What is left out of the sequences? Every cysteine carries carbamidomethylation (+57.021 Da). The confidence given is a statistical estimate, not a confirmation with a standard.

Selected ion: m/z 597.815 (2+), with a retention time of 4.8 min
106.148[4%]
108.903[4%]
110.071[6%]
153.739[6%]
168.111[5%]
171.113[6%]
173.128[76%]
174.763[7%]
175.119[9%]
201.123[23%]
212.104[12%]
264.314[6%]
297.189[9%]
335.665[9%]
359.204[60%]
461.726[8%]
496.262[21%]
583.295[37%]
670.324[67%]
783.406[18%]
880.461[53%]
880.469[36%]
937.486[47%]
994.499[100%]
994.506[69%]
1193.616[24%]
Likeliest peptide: SLGGPLSSHPSR
Probability correct: 99%
PTMs: none | Molecular formula: C50H83N17O17 | Order taken from the database: S1-L2, P10-S11
Annotation:
106.148[4%] "unassigned"
108.903[4%] "unassigned"
110.071[6%] "imm. H"
153.739[6%] "unassigned"
168.111[5%] "unassigned"
171.113[6%] "int(LG)"
173.128[76%] "a2"
174.763[7%] "unassigned"
175.119[9%] "y1"
201.123[23%] "b2"
212.104[12%] "int(GGP)"
264.314[6%] "unassigned"
297.189[9%] "unassigned"
335.665[9%] "y6++"
359.204[60%] "y3"
461.726[8%] "unassigned"
496.262[21%] "y4"
583.295[37%] "y5"
670.324[67%] "y6"
783.406[18%] "y7"
880.461[53%] "y8"
880.469[36%] "unassigned"
937.486[47%] "y9"
994.499[100%] "unassigned"
994.506[69%] "y10"
1193.616[24%] "unassigned"

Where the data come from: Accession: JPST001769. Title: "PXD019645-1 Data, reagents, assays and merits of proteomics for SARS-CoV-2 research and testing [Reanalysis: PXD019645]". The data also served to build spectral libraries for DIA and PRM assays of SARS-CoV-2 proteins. Protein digestion was performed with trypsin. The instrument in this experiment was Orbitrap Fusion Lumos.